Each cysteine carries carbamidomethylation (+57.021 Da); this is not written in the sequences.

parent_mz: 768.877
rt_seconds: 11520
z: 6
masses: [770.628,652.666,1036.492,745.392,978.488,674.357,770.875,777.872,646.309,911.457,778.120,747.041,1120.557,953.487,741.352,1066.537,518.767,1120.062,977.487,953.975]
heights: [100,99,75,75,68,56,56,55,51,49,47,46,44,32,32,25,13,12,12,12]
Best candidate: VIEHFDVHWQPLPDYNLEHPADPFRPYGTTPGHALEWAR - probable, 90%
Modified residues: none; Formula: C215H299N57O58; Calculated mass: 4607.2200 Da; Share of listed intensity explained: 66%; Cleavages seen: 10 of 38; Protein: Aldose-ketose isomerase (yihS, Q88P39); Species: Pseudomonas putida; Measured neutral mass: 4607.218 Da; Residues the ladder does not order: V1-D6, V7-H8, W9-Q10, P11-L12, P13-Y15, N16-H19, P20-D22, P23-T30, P31-H33, L35-R39
Annotated peaks:
  652.67 y17³⁺
  1036.49 y27³⁺
  745.39 y6
  978.49 y17²⁺
  674.36 y5
  646.31 b10²⁺
  911.46 y24³⁺
  747.04 y20³⁺
  1120.56 y10-NH3
  741.35 b6
  518.77 y9²⁺
  1120.06 y20²⁺
  977.49 b8

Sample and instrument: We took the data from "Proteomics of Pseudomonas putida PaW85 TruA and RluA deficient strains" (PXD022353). This one is from Pseudomonas putida KT2440. Sample details: strain: PaW85 (KT2440 isogenic); material: whole cells; genotype: rluA deletion; medium: M9 glucose + casamino acids; time: mid-log phase. Enzyme: trypsin. The instrument was LTQ Orbitrap XL.